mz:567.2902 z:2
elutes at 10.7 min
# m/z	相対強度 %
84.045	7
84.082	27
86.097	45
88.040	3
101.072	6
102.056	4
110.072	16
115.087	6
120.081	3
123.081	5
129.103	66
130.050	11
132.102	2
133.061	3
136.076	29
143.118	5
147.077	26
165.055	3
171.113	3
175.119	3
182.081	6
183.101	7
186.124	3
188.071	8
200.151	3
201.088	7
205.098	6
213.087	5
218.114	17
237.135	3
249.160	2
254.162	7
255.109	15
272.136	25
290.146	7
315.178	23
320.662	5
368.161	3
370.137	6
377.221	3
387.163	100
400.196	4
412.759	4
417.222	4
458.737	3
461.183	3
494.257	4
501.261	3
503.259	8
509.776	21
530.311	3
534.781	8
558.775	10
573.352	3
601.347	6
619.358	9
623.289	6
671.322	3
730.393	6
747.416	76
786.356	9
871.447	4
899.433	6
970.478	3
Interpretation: DRDPRYIAQ, 0.99
Modifications: none
Chemical formula: C48H76N16O16
Theoretical neutral mass: 1132.5625 Da
Share of listed intensity explained: 64%
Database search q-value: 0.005
Organism: Nitrospira moscoviensis
Measured neutral mass: 1132.566 Da
Termini: one end was not made by the enzyme
What each peak is: y1 at 147.077, y2 at 218.114, y4 at 494.257, y6 at 747.416, y8++ at 509.776, b2 at 272.136, b3 at 387.163, b5++ at 320.662, b7++ at 458.737, y1-NH3 at 130.050, y2-NH3 at 201.088, y6-NH3 at 730.393, y8-NH3++ at 501.261, b2-NH3 at 255.109, b3-NH3 at 370.137, b5-NH3 at 623.289, b6-NH3 at 786.356, b7-NH3 at 899.433, b8-NH3 at 970.478, a1 at 88.040, parent-NH3++ at 558.775, int. DP at 213.087, int. PR at 254.162, int. PRY at 417.222, int. PRYI at 530.311, int. PRYIA at 601.347, imm. Q-NH3 at 84.045, imm. L/I at 86.097, imm. Q at 101.072, imm. Y at 136.076

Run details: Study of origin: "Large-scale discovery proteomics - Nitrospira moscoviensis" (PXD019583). Sampled organism(s): Nitrospira moscoviensis. The sample: strain: M-1; genome: NZ_CP011801.1; material: cells; medium: NOB mineral salts medium with nitrite; setting: membrane bioreactor, steady state; extract: membrane protein fraction (DDM solubilised). Cleavage enzyme: chymotrypsin. Mass spectrometer: Q Exactive.